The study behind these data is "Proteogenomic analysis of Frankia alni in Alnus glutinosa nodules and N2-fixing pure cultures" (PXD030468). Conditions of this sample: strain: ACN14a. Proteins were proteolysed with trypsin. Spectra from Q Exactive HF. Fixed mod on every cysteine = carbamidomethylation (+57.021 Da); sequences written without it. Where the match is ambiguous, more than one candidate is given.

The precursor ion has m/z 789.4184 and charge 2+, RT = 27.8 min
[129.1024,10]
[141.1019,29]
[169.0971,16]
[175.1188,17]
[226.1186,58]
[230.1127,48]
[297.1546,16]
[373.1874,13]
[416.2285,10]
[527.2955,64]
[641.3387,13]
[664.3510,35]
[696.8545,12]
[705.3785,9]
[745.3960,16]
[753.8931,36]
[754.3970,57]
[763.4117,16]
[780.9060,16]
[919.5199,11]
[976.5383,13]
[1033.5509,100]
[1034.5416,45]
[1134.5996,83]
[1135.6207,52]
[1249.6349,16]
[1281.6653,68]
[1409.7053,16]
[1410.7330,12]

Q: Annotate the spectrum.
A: 1033.5509 = y11 | 1134.5996 = y12 | 1281.6653 = y13 | 527.2955 = y5 | 226.1186 = internal PQ | 754.3970 = y15++ M+1 | 753.8931 = y15++ | 664.3510 = y6 | 141.1019 = a2 | 175.1188 = y1 | 780.9060 = parent-NH3++ | 169.0971 = b2 | 763.4117 = y7 | 297.1546 = b3 | 373.1874 = internal PQF | 641.3387 = y13++ | 976.5383 = y10 | 696.8545 = y14-NH3++ | 919.5199 = y9

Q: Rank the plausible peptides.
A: APQFTGGGVVHGPTPR
Confidence: highly likely
Other possibilities: -

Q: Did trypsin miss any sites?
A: No.

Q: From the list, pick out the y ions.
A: y1, y5, y6, y7, y9, y10, y11, y12, y13 and y15.